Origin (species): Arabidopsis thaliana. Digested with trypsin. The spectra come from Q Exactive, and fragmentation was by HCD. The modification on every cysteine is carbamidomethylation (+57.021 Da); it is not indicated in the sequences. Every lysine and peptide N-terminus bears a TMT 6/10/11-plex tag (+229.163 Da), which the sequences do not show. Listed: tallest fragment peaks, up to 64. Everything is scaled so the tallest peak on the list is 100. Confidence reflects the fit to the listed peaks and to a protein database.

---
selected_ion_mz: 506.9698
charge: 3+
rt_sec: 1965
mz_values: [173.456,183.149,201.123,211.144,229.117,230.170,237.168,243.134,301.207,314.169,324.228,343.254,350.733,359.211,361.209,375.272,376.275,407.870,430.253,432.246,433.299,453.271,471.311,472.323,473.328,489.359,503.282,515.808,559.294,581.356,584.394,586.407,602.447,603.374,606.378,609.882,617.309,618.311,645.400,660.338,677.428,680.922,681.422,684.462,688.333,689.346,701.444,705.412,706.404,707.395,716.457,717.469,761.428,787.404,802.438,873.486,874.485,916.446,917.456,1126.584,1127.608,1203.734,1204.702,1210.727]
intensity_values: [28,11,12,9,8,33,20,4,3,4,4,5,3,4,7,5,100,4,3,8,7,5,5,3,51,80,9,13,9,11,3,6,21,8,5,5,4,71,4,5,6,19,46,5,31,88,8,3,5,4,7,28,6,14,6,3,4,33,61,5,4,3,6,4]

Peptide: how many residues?
10 amino acid residues.

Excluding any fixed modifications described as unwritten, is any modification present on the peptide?
No, there is none to report.

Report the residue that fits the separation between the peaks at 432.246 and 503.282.
It works out to 71.036, which fits alanine (A) (residue mass 71.037).

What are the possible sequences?
MAADAIDLLK (confidence 0.99)

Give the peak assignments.
y(1) (376.275), b(5) (689.346), y(2) (489.359), b(4) (618.311), b(7) (917.456), cleaved tag (230.170), y(4) (717.469), y(3) (602.447), int. ID-CO (201.123), b(3) (503.282), int. ID (229.117), b(2) (432.246), b(1) (361.209), b(6) (802.438)
Another precursor seems to contribute: EAEEVEPILEALPK [z=4] - b(2) (430.253), y(2) (473.328), b(3) (559.294), y(3) (586.407), b(4) (688.333), b(5) (787.404), b(6) (916.446), b(8) (1126.584)